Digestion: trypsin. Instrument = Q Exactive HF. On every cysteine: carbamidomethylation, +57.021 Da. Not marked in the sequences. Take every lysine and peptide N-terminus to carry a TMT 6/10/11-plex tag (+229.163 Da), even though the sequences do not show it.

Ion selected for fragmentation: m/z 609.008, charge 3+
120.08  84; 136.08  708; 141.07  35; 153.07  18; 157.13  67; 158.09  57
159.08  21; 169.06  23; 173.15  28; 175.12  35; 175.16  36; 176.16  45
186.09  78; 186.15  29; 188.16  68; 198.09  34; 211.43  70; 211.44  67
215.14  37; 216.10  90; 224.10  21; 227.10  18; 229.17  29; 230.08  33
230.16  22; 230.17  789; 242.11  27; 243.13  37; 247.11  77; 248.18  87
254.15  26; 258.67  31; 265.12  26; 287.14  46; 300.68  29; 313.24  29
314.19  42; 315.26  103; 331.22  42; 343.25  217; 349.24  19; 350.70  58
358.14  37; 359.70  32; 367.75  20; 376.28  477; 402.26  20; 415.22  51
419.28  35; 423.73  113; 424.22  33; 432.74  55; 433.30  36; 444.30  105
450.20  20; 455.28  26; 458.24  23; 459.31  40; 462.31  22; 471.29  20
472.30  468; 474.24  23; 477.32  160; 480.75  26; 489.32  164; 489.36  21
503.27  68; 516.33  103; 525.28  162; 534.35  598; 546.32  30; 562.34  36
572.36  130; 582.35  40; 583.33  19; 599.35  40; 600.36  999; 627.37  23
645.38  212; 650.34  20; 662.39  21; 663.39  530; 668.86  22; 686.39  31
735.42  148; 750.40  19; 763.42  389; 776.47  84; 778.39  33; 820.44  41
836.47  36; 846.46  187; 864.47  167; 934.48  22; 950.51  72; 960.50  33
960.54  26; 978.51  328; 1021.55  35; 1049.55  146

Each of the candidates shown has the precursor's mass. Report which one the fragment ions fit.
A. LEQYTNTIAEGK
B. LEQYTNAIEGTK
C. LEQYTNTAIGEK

LEQYTNAIEGTK, candidate B. The b and y ions that match come to 9 for A, 12 for B and 8 for C.

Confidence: firm
Annotation:
376.28,y1
477.32,y2
534.35,y3
663.39,y4
776.47,y5
343.25,b1
472.30,b2
600.36,b3
763.42,b4
864.47,b5
978.51,b6
1049.55,b7
459.31,y2-H2O
230.16,y2-H2O^2+
516.33,y3-H2O
258.67,y3-H2O^2+
645.38,y4-H2O
582.35,b3-H2O
583.33,b3-NH3
846.46,b5-H2O
960.50,b6-H2O
315.26,a1
444.30,a2
572.36,a3
735.42,a4
836.47,a5
950.51,a6
1021.55,a7
141.07,internal GT-H2O
158.09,internal NA-CO
159.08,internal GT
186.09,internal NA
198.09,internal TN-H2O
215.14,internal IE-CO
216.10,internal TN
243.13,internal IE
247.11,internal YT-H2O
265.12,internal YT
287.14,internal TNA
450.20,internal YTNA
136.08,imm(Y)
230.17,tag ion